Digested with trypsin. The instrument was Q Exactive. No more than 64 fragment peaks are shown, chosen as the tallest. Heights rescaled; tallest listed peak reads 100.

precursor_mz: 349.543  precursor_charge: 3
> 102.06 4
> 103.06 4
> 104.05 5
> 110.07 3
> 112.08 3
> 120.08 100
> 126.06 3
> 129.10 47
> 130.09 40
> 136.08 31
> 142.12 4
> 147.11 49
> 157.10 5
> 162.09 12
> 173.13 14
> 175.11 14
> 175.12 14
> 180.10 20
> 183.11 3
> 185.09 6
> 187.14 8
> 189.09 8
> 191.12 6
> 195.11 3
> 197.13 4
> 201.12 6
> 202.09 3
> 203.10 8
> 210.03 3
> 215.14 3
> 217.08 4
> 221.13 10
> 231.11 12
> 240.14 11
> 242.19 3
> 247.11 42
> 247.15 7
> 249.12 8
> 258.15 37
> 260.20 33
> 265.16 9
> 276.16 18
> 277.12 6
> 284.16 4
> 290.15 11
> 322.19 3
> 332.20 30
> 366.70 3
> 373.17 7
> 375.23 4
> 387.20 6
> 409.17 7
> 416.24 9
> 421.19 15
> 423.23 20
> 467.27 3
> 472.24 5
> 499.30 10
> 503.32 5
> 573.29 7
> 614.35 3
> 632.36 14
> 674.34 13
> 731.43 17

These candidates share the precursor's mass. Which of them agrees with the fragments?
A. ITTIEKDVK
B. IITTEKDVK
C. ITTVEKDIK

C = ITTVEKDIK.

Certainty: 99%
Interpreted peaks: 147.11 [y1], 260.20 [y2], 375.23 [y3], 503.32 [y4], 632.36 [y5], 731.43 [y6], 467.27 [y8(2+)], 215.14 [b2], 129.10 [y1-H2O], 130.09 [y1-NH3], 242.19 [y2-H2O], 614.35 [y5-H2O], 197.13 [b2-H2O], 187.14 [a2], 373.17 [internal EKD], 472.24 [internal VEKD], 102.06 [Imm-E]